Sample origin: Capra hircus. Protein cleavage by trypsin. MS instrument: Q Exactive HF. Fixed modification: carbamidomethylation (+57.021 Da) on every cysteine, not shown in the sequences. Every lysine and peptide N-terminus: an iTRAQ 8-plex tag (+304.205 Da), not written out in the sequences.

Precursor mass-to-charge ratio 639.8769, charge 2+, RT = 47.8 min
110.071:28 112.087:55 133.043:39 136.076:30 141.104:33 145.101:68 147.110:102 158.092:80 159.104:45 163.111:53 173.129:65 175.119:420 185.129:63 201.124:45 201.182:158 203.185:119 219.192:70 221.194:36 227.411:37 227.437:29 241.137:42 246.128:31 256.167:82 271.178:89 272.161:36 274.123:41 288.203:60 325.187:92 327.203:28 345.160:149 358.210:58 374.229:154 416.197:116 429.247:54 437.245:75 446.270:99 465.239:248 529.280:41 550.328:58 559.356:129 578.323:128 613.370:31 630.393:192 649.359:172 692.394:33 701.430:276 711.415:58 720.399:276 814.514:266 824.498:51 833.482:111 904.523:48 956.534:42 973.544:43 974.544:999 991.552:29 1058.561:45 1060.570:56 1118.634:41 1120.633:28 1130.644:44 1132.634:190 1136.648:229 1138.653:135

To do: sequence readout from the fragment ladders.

The precursor appears at m/z 639.8769 with charge 2+; its neutral mass is 1277.739 Da.

y ions: C-terminus first, starting mass water plus a proton (19.018):
y1 175.119: +156.101 = R
y2 288.203: +113.084 = L/I
y4 446.270: +158.067 = a gap consistent with A + S, or G + T
y5 559.356: +113.086 = L/I
y6 630.393: +71.037 = A
y7 701.430: +71.037 = A
y8 814.514: +113.084 = L/I
From: last y ion; to: whole peptide (MH+); difference: 464.23 = C(+57.02) with the terminal +304.21

For the b series, read from the N-terminus and start from a proton (1.007):
b1 465.239: +464.232 = C(+57.02) with the terminal +304.21
b2 578.323: +113.084 = L/I
b3 649.359: +71.036 = A
b4 720.399: +71.040 = A
b5 833.482: +113.083 = L/I
b6 904.523: +71.041 = A
b7 991.552: +87.029 = S
Step from the final b ion to the whole peptide (MH+ - H2O): 269.18 = a gap consistent with L/I + R

Peptide: CLAALASLR | calculated mass: 1277.743 Da. Caveat: nothing in these steps tells L from I.

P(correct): 99%
Labelled peaks:
175.119 → y1
288.203 → y2
446.270 → y4
559.356 → y5
630.393 → y6
701.430 → y7
814.514 → y8
465.239 → b1
578.323 → b2
649.359 → b3
720.399 → b4
833.482 → b5
904.523 → b6
991.552 → b7
158.092 → y1-17
271.178 → y2-17
358.210 → y3-17
429.247 → y4-17
613.370 → y6-17
973.544 → b7-18
437.245 → a1
550.328 → a2
173.129 → int SL-28
185.129 → int LA
201.124 → int SL
256.167 → int LAA
272.161 → int LAS
327.203 → int AALA
112.087 → immonium R-17
133.043 → immonium C(cam)